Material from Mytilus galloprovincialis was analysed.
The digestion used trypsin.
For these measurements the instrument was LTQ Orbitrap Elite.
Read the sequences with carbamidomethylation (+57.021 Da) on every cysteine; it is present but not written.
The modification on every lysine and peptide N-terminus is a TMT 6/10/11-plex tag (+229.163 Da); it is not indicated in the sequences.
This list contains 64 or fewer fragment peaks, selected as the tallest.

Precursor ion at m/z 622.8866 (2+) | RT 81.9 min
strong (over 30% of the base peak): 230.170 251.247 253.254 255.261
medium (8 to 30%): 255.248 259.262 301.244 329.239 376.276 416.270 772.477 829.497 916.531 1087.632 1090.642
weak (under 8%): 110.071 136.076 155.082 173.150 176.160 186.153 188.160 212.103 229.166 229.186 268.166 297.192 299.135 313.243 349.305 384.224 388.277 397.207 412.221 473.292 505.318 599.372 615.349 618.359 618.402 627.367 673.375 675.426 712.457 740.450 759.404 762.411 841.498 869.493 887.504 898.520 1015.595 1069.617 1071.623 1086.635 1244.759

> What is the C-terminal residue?
K, lysine.

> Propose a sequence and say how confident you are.
VSGPGLEK
How sure: 99%

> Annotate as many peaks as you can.
GPG internal = 212.10, whole tag = 230.17, PGL internal = 268.17, SGPG internal = 299.14, a1 = 301.24, b1 = 329.24, y1 = 376.28, a2 = 388.28, PGLE internal = 397.21, b2 = 416.27, b3 = 473.29, y2 = 505.32, a5 = 599.37, y3 = 618.40, b5 = 627.37, y4 = 675.43, a6 = 712.46, b6 = 740.45, y5 = 772.48, y6 = 829.50, a7 = 841.50, b7 = 869.49, y7-H2O = 898.52, y7 = 916.53, parent = 1244.76

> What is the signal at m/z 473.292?
The peak at m/z 473.292 comes from b3, that is, the first 3 residues (VSG), charge 1+.

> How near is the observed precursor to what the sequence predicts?
+3.6 ppm, based on a calculated m/z of 622.8844.

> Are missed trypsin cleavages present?
None.

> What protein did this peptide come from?
Calponin-homology (CH) domain-containing protein (MGAL_10B092334B, A0A8B6CEG0), residues 2163 to 2170.